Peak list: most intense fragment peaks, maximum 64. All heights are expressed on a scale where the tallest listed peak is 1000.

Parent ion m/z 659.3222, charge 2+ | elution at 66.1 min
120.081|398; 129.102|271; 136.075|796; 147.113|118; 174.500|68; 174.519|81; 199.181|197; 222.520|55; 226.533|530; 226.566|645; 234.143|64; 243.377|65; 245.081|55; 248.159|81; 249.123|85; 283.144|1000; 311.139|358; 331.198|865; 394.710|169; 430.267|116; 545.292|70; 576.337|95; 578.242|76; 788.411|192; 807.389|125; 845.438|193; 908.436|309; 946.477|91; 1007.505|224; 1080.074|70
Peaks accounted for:
120.081 → imm F
129.102 → y1-H2O
136.075 → imm Y
147.113 → y1
234.143 → y2
249.123 → int(TF)
283.144 → a2
311.139 → b2
331.198 → y3
430.267 → y4
545.292 → y5
807.389 → y7
908.436 → y8
1007.505 → y9
Proposed peptide: YFVTFDDVPSK
Reliability: secure
Molecular formula: C63H88N12O19; Theoretical neutral mass: 1316.6289 Da; Mass error: +0.7 ppm; Source protein: ABM domain-containing protein (FOMPIDRAFT_1026285, S8DL44); Protein positions: 90-100; Residues whose order the peaks leave open: Y1-F2, F5-D6
Probably mixed in: LIKEFLESATGPDNTLTK, charge 3, m/z 659.69; its peaks: y2 248.159, y5 576.337, y7 788.411, y8 845.438, y9 946.477

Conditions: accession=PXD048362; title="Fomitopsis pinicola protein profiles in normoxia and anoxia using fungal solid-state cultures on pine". Source species: Fomitopsis pinicola. The peptides result from digestion with trypsin. The peptides were measured on Orbitrap Exploris 480.